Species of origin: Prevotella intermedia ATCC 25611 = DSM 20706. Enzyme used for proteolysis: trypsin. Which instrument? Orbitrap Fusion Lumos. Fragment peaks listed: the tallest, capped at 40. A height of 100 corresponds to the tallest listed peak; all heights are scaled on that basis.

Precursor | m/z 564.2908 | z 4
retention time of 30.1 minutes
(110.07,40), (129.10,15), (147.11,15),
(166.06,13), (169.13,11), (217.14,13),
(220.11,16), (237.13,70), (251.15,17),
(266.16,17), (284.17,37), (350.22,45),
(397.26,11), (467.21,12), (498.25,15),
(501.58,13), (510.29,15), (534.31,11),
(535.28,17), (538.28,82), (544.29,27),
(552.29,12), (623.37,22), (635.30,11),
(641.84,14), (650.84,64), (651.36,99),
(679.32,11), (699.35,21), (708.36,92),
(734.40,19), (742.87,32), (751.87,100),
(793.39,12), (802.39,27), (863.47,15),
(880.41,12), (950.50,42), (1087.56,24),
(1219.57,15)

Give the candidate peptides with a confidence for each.
VHLMGLTSN(+0.98)GGVHSSLEHLHK
Probability: 99%

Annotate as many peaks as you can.
Imm-H 110.07; y1-H2O 129.10; y1 147.11; b2 237.13; internal HL 251.15; y2-H2O 266.16; y2 284.17; b3 350.22; y3 397.26; y14+++ 501.58; a5 510.29; y4 534.31; y9-H2O++ 535.28; b5 538.28; y9++ 544.29; a6 623.37; y12-H2O++ 641.84; y12++ 650.84; b6 651.36; y13-H2O++ 699.35; y13++ 708.36; b7-H2O 734.40; y14-H2O++ 742.87; y14++ 751.87; y15-H2O++ 793.39; y15++ 802.39; y7 863.47; y8 950.50; y9 1087.56

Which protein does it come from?
2,3-bisphosphoglycerate-independent phosphoglycerate mutase (gpmI, A0A2D3NC18), residues 110 to 130.

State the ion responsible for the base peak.
Peak at m/z 751.87, assigned y14++: the last 14 residues (SNGGVHSSLEHLHK), charge 2+.

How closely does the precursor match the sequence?
The theoretical value, m/z 564.2904, yields a relative error of +0.7 ppm.